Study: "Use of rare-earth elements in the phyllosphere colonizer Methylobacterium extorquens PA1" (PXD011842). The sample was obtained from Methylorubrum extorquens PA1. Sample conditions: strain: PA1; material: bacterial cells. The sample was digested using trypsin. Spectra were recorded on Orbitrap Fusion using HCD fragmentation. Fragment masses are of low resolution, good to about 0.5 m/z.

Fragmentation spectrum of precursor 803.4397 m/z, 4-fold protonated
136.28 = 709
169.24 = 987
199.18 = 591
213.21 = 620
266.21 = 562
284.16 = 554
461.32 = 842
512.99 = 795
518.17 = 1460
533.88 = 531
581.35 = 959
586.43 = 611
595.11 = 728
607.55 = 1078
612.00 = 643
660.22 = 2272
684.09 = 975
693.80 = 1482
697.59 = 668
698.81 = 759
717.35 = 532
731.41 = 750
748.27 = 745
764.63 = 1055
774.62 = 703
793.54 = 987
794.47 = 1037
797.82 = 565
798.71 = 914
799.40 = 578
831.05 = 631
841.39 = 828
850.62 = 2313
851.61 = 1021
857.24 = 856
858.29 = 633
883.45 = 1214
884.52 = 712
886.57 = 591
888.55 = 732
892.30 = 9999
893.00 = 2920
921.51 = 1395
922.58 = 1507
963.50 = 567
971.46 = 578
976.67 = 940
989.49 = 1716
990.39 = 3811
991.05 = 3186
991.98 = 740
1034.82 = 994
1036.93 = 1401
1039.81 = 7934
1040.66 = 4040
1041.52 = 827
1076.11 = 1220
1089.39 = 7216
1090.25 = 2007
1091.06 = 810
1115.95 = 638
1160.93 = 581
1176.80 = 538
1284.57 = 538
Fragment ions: 892.30 -> b16++, 1039.81 -> b19++, 1089.39 -> b20++, 990.39 -> b18++, 850.62 -> y8, 693.80 -> b19+++, 518.17 -> y10++, 921.51 -> y9, 607.55 -> y5, 851.61 -> y8 isotope, 1034.82 -> y10, 793.54 -> y7, 581.35 -> b5, 976.67 -> b28+++, 461.32 -> y9++, 748.27 -> b13++, 199.18 -> y3++, 266.21 -> y2-H2O, 284.16 -> y2
Leading candidate: RLPVDEALESVREC(cam)GAPVVVIAGGEPLLHK
Assignment confidence: 90%
Monoisotopic mass: 3209.7231 Da | Error: +2.1 ppm | Bond coverage: 12 of 29 | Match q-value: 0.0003 | Source protein: Adenosyl-hopene transferase HpnH (hpnH, A0A1S1P3Y7) | Species: Methylorubrum extorquens